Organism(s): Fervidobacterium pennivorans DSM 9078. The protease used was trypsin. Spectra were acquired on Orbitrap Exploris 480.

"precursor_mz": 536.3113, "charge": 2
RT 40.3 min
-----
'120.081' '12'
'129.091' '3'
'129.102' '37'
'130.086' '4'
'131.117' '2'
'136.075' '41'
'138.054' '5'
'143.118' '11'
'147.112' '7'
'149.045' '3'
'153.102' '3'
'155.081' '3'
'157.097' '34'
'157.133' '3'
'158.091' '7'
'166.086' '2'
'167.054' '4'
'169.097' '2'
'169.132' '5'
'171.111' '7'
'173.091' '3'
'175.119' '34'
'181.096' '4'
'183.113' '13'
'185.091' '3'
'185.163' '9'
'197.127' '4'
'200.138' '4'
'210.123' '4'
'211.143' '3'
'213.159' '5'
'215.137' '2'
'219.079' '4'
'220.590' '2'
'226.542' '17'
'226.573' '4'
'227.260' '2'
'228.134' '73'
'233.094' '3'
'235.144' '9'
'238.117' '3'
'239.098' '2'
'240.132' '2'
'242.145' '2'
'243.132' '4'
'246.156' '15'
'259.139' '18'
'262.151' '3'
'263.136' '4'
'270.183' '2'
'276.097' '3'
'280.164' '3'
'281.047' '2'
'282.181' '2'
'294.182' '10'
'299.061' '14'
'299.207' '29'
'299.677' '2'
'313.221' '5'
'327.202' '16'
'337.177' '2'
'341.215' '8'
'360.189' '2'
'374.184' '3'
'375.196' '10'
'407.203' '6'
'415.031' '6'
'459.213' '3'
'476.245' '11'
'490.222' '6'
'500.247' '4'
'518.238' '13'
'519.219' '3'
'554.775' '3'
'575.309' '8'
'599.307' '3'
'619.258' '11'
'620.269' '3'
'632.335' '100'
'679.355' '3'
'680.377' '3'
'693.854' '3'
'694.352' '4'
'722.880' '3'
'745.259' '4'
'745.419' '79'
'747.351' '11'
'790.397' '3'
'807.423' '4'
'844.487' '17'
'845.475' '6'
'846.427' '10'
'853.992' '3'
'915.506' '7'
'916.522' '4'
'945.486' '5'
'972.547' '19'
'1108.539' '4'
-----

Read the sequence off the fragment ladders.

With a charge of 2+, the precursor at m/z 536.3113 amounts to 1070.608 Da as a neutral molecule.

y ladder (C-terminus first), start = water + proton (19.018):
y1 175.119: +156.101 = R
y2 246.156: +71.037 = A
y3 375.196: +129.040 = E
y4 476.245: +101.049 = T
y5 575.309: +99.064 = V
y6 632.335: +57.026 = G
y7 745.419: +113.084 = L/I
y8 844.487: +99.068 = V
y ion 972.547: +128.060 = a gap (could be Q, or A + G, in either order)
Taking the last y ion from MH+ leaves 99.07 = V

For the b series, read from the N-terminus and start from a proton (1.007):
b ion 157.097: +156.090 = a gap (could be R, or G + V, in either order)
b ion 228.134: +71.037 = A
b ion 327.202: +99.068 = V

Between the cleavages of b 157.097 and y 972.547, by the precursor mass: 57.02 = G

The peptide assignment is VGAVIGVTEAR, for which the calculated mass is 1070.608 Da. These steps cannot tell L from I.

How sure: 0.99
Ion assignments:
129.10  a2
143.12  int(AV-CO)
157.10  b2
158.09  y1-NH3
171.11  int(AV)
175.12  y1
185.16  int(VI-CO)
200.14  a3
210.12  b3-H2O
213.16  int(VI)
228.13  b3
246.16  y2
270.18  int(VIG)
299.21  a4
327.20  b4
375.20  y3
476.25  y4
575.31  y5
632.34  y6
745.42  y7
844.49  y8
972.55  y10